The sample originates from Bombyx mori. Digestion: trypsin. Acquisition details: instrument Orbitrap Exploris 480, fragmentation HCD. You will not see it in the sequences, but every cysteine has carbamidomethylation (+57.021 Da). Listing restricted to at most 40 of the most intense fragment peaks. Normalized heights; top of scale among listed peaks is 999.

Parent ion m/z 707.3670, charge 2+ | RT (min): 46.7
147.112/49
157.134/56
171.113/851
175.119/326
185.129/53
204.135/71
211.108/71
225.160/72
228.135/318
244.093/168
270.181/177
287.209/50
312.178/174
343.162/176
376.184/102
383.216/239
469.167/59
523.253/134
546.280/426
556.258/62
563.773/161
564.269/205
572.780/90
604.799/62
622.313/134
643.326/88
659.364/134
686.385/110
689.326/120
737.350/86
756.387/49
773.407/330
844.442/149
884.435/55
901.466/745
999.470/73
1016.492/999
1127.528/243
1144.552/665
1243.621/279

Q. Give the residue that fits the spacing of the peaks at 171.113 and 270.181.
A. Here the gap is 99.068, a match for valine (V) with its residue mass of 99.068.

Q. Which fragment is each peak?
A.
y_1 +R	175.119
y_2 +H	312.178
y_3 +A	383.216
y_4 +Y	546.280
y_5 +I	659.364
y_6 +N	773.407
y_7 +A	844.442
y_8 +G	901.466
y_9 +D	1016.492
y_10 +Q	1144.552
y_10²⁺	572.780
y_11 +V	1243.621
y_11²⁺	622.313
b_2 +AV	171.113
b_3 +V	270.181
y_6-NH3	756.387
y_8-NH3	884.435
y_9-NH3	999.470
y_10-NH3	1127.528
y_10-H2O²⁺	563.773
y_10-NH3²⁺	564.269
internal VQ	228.135
internal QD	244.093
internal VQD	343.162

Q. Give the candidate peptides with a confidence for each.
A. AVVQDGANIYAHR, probability 99%

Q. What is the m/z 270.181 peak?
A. The peak at m/z 270.181 is assigned to b_3, which represents the first 3 residues (AVV), charge 1+.

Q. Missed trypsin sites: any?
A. No missed sites.

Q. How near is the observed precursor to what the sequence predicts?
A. Theoretical m/z 707.3653; mass error +2.4 ppm.